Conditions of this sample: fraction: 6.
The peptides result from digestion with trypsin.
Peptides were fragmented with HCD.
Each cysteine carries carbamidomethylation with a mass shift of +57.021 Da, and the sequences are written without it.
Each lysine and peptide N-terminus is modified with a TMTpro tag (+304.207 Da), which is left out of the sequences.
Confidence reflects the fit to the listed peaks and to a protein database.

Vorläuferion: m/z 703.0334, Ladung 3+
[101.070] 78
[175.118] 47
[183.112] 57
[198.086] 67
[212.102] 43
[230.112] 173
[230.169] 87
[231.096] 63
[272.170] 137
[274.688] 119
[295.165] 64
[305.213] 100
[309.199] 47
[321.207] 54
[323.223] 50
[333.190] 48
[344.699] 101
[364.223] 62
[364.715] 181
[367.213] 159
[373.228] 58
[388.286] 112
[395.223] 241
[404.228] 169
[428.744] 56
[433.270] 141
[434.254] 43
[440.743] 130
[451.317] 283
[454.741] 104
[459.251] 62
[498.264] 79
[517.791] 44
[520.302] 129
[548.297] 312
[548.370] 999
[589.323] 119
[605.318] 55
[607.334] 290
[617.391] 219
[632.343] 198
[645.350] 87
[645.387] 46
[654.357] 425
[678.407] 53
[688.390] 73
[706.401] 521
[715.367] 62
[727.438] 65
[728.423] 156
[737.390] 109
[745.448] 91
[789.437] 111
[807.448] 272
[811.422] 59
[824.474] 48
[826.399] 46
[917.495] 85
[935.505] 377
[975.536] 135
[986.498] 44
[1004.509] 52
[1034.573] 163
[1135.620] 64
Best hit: QSSVTQVTEQS[Phospho]PK - 0.99
Mods: phosphorylation on S11
Error: -3.4 ppm
Share of listed intensity explained: 56%
Neutral mass: 2106.078 Da
Stretches of unproven order: E9-Q10
What each peak is: 101.070 = Q immonium, 212.102 = int TQ-18, 230.112 = int TQ, 231.096 = int TE, 274.688 = y2(2+), 305.213 = cleaved tag, 309.199 = y3-98(2+), 373.228 = y4-98(2+), 433.270 = b1, 451.317 = y1, 520.302 = b2, 548.370 = y2, 589.323 = b3-18, 607.334 = b3, 617.391 = y3-98, 678.407 = a4, 688.390 = b4-18, 706.401 = b4, 715.367 = y3, 745.448 = y4-98, 789.437 = b5-18, 807.448 = b5, 826.399 = y4-17, 917.495 = b6-18, 935.505 = b6, 975.536 = y6-98, 1034.573 = b7, 1135.620 = b8